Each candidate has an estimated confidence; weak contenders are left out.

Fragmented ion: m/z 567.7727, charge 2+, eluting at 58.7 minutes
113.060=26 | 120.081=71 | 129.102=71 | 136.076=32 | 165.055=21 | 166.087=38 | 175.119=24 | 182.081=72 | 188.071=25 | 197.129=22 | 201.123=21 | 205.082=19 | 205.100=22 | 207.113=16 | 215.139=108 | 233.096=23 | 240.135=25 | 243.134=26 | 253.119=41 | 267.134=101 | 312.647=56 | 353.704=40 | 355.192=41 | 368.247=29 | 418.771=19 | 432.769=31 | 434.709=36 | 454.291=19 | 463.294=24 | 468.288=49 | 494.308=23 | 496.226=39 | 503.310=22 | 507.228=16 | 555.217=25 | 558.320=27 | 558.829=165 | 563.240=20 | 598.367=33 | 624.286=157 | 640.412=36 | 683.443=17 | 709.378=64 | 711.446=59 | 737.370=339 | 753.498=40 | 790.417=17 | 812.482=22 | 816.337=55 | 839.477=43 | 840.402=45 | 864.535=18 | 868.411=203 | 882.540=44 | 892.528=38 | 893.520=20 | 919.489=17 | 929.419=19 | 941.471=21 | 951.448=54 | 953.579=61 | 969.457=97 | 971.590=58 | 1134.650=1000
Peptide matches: {"RHSDQIMTF": "99%"}
Precursor mass error: +1.8 ppm; Intensity explained: 31%; Backbone bonds with an ion: 5 of 8; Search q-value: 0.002; Source protein: BRCA1-A complex subunit Abraxas 1 (ABRAXAS1, Q6UWZ7); Organism: Homo sapiens; Residues whose order the peaks leave open: R1-D4
Marked peaks: y1 (166.09) | y2 (267.13) | b4 (496.23) | b5 (624.29) | b5^2+ (312.65) | b6 (737.37) | b7 (868.41) | b7^2+ (434.71) | b8 (969.46) | b8-H2O (951.45) | a6 (709.38) | imm(F) (120.08)
Probable second peptide in the scan: ELIRKIEAY [z=2] - y1 (182.08) | b2 (243.13) | y2 (253.12) | b5 (640.41) | b6 (753.50) | b7 (882.54) | y7 (892.53) | b8 (953.58)

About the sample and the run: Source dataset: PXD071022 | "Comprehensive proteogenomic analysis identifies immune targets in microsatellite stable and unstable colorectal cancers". The material is from Homo sapiens. The experiment did not involve protease digestion of the sample. The instrument was Orbitrap Ascend.